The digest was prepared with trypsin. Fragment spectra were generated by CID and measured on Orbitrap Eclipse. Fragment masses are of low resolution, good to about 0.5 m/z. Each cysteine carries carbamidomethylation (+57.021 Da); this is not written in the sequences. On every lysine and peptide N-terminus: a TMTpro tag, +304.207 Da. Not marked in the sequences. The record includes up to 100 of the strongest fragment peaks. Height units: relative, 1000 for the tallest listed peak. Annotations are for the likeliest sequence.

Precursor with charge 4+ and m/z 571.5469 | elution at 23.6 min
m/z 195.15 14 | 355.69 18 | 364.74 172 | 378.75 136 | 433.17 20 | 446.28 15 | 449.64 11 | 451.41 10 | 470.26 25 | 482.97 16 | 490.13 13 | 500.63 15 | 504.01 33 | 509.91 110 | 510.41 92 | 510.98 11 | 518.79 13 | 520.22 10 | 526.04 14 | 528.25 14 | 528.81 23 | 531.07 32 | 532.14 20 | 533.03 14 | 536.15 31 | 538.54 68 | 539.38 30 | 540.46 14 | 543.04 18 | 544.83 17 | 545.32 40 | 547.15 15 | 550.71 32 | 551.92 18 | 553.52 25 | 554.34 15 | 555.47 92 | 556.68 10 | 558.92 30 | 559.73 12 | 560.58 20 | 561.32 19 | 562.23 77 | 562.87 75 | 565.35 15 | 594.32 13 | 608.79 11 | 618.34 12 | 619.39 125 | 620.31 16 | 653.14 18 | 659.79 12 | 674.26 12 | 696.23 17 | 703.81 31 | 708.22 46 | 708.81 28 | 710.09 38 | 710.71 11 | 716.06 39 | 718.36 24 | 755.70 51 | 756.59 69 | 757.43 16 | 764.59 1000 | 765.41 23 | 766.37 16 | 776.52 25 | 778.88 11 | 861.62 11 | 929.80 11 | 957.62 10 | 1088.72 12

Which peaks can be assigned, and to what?
ion	m/z
y13^2+	716.06
y14^2+	764.59
y14^3+	510.41
b2	433.17
b3	562.23
b4	619.39
b5	756.59
b5^2+	378.75
b12^3+	509.91
b4 iso1	620.31

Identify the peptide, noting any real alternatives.
GAEGHPGERPPHSVPNNAR (confidence 99%)

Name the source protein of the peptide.
N-alpha-acetyltransferase 30 (Naa30, Q8CES0), residues 125 to 143.